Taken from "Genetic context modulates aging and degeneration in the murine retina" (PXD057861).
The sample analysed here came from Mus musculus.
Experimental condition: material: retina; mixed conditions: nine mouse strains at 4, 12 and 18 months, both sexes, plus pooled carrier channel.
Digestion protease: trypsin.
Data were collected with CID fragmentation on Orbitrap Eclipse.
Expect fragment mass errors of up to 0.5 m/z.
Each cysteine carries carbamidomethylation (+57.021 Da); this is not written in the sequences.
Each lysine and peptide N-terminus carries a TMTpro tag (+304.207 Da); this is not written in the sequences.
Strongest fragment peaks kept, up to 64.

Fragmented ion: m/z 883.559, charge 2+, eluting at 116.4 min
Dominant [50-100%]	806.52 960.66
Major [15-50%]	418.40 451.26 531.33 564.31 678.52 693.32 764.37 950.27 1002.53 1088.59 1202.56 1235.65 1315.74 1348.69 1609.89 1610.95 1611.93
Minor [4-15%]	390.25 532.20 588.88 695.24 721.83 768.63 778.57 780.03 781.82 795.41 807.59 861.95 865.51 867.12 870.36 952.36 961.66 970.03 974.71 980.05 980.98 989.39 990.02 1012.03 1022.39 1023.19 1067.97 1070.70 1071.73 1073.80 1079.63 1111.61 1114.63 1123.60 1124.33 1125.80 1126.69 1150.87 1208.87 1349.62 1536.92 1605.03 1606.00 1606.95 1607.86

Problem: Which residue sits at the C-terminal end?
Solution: K = lysine.

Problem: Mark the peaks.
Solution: 451.26 is y1+ +K | 564.31 is y2+ +L | 693.32 is y3+ +E | 764.37 is y4+ +A | 960.66 is y6+ +PV | 1088.59 is y7+ +Q | 1235.65 is y8+ +F | 1348.69 is y9+ +L | 418.40 is b1+ +L | 531.33 is b2+ +L | 678.52 is b3+ +F | 806.52 is b4+ +Q | 1002.53 is b6+ +PV | 1073.80 is b7+ +A | 1202.56 is b8+ +E | 1315.74 is b9+ +L | 1070.70 is y7-H2O+ | 390.25 is a1+ | 778.57 is a4+ | 532.20 is b2+ isotope | 807.59 is b4+ isotope | 961.66 is y6+ isotope | 1349.62 is y9+ isotope

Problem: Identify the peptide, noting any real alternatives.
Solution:
* LLFQPVAELK	99%